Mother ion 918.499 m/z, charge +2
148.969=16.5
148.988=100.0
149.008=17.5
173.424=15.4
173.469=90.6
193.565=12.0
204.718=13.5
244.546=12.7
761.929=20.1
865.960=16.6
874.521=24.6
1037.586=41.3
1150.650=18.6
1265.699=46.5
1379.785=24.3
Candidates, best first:
1) LADSAIDLYAMVVVLSR (0.90)
PTMs: none; Calculated mass: 1834.9863 Da; Share of listed intensity explained: 28%; Cleavages seen: 4 of 16; Precursor neutral mass: 1834.983 Da; Order taken from the database: L1-I6, A10-R17
Annotated peaks: y8 (874.52); y9 (1037.59); y10 (1150.65); y11 (1265.70)

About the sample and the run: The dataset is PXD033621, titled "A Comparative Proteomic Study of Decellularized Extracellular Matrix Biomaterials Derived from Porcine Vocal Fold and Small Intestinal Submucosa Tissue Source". The origin of the sample is Sus scrofa. Sample details: material: vocal fold; treatment: native (not decellularized). Peptides were produced with trypsin as the protease. Data were collected on Orbitrap Fusion.